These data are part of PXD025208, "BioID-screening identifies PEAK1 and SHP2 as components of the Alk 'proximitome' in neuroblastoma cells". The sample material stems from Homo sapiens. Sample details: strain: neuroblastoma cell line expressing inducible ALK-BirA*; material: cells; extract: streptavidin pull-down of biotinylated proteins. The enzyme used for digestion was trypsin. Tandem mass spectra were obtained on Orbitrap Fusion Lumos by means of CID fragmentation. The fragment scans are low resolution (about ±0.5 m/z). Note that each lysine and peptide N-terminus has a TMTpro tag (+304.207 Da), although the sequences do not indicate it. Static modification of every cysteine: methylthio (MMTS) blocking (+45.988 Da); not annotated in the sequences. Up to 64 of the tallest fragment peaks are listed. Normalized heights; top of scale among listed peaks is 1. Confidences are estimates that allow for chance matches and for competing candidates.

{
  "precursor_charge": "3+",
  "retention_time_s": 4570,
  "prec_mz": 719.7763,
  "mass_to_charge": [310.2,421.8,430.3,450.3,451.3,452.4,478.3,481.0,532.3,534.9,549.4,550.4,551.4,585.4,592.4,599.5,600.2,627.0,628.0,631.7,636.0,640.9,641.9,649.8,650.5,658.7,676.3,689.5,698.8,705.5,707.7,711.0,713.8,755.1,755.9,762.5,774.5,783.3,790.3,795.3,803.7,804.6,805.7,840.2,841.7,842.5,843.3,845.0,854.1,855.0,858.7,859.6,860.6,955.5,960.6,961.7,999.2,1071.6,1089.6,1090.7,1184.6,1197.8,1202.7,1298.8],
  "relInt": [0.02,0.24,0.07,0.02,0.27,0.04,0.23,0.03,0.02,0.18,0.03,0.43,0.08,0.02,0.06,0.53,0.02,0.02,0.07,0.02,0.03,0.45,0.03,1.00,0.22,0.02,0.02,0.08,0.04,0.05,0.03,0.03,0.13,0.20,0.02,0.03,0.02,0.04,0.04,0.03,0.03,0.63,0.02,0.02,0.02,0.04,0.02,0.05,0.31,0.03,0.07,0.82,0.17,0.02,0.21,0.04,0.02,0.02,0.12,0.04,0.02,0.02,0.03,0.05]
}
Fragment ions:
- 451.3: y1
- 550.4: y2
- 762.5: y4
- 859.6: y5
- 430.3: y5++
- 960.6: y6
- 481.0: y6++
- 1089.6: y7
- 1202.7: y8
- 592.4: b3
- 705.5: b4
- 842.5: b5
- 421.8: b5++
- 955.5: b6
- 478.3: b6++
- 534.9: b7++
- 1197.8: b8
- 599.5: b8++
- 1298.8: b9
- 649.8: b9++
- 755.1: b11++
- 804.6: b12++
- 854.1: b13++
- 532.3: y2-H2O
- 640.9: b9-H2O++
- 689.5: b10-H2O++
- 713.8: precursor-H2O+++
- 452.4: y1 13C
- 551.4: y2 13C
- 843.3: b5 13C
- 860.6: y5 13C
- 961.7: y6 13C
- 1090.7: y7 13C
ID: ASELHLLETPLVVK [0.99]
Mods: only the fixed ones | Formula: C87[13C]14H171N19[15N]4O27 | Calculated mass: 2156.3066 Da | Intensity explained: 86% | Cleavages seen: 11 of 13 | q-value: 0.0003 | Protein: Protein ELYS (AHCTF1, Q8WYP5) | Protein positions: 1167-1180 | Taxon: Homo sapiens